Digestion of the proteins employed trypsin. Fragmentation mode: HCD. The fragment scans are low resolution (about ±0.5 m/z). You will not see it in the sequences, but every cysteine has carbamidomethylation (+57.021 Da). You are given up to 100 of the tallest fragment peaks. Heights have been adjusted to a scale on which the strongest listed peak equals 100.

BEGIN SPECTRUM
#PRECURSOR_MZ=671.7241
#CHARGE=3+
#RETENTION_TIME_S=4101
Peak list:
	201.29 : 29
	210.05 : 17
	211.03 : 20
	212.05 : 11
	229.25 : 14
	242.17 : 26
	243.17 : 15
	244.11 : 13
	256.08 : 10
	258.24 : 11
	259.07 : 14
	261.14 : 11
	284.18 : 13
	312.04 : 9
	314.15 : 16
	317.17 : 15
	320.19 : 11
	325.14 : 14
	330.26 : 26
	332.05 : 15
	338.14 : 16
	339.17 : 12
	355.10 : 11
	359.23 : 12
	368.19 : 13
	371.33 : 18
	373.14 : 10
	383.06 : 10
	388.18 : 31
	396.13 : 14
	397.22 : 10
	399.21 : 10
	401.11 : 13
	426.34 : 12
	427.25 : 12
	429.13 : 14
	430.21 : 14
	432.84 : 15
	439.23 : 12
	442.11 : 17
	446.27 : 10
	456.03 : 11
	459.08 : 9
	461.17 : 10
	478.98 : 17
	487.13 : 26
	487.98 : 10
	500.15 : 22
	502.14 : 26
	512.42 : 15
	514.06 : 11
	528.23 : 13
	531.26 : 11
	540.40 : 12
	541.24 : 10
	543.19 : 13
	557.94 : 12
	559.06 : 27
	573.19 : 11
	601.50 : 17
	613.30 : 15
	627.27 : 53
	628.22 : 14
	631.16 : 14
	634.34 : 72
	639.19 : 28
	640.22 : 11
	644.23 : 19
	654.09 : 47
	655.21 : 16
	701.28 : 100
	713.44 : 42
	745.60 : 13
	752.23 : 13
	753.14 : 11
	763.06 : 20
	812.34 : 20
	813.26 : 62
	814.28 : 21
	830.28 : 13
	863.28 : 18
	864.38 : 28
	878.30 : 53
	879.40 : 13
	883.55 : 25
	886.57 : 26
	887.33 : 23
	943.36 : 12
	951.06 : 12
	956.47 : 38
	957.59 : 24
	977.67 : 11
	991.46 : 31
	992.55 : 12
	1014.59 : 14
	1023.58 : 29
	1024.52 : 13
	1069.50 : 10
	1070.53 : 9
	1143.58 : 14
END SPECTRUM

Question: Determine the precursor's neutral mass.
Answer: The calculation (m/z − 1.00728) × 3 returns 2012.150 Da.

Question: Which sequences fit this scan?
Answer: IKEELPSFLGFLHTLLR
Confidence: high

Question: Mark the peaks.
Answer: 401.11: y3, 502.14: y4, 639.19: y5, 752.23: y6, 956.47: y8, 478.98: y8++, 1069.50: y9, 701.28: y12++, 886.57: y15++, 634.34: y16+++, 242.17: b2, 500.15: b4, 613.30: b5, 557.94: b10++, 631.16: b11++, 640.22: y5 13C, 957.59: y8 13C

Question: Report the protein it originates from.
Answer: Putative uncharacterized protein YvcB (yvcB, O06966), residues 354 to 370.

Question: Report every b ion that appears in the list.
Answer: b2, b4, b5, b10 and b11.